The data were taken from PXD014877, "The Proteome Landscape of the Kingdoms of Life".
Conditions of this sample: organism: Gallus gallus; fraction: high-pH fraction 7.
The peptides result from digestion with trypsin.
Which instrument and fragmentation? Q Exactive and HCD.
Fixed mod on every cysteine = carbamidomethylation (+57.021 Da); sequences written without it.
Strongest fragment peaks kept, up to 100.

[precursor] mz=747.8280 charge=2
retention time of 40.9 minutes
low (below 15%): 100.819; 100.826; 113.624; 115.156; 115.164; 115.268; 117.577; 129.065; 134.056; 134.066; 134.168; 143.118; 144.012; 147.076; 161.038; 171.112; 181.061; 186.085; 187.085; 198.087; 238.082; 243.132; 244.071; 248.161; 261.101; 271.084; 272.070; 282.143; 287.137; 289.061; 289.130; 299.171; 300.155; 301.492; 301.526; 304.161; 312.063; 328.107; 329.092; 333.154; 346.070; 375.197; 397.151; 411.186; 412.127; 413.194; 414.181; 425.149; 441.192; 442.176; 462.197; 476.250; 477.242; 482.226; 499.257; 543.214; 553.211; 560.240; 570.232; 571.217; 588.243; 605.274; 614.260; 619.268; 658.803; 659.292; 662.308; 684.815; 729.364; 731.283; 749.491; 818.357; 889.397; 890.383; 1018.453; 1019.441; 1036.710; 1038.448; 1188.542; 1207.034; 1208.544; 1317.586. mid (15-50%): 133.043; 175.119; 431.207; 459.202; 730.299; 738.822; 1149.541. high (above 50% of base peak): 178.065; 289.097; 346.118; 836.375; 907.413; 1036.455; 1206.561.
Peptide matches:
1. CQGLEASSGETAER | 0.99
Chemical formula: C57H95N19O26S | Calculated monoisotopic mass: 1493.6416 Da | Precursor error: -0.1 ppm | Bond coverage: 10 of 13 | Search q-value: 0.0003 | Residues whose order the peaks leave open: C1-Q2, G9-E10
Matched peaks:
175.119  y_1 +R
304.161  y_2 +E
375.197  y_3 +A
476.250  y_4 +T
662.308  y_6 +GE
836.375  y_8 +SS
907.413  y_9 +A
1036.455  y_10 +E
1149.541  y_11 +L
1206.561  y_12 +G
289.097  b_2 +CQ
346.118  b_3 +G
459.202  b_4 +L
588.243  b_5 +E
287.137  y_2-NH3
818.357  y_8-H2O
889.397  y_9-H2O
1018.453  y_10-H2O
1188.542  y_12-H2O
1317.586  y_13-NH3
658.803  y_13-H2O(2+)
271.084  b_2-H2O
272.070  b_2-NH3
328.107  b_3-H2O
329.092  b_3-NH3
441.192  b_4-H2O
442.176  b_4-NH3
570.232  b_5-H2O
571.217  b_5-NH3
133.043  a_1
261.101  a_2
431.207  a_4
738.822  parent-H2O(2+)
143.118  GL-CO internal
171.112  GL internal
243.132  LE internal
282.143  GLE-H2O internal
299.171  QGL internal
300.155  GLE internal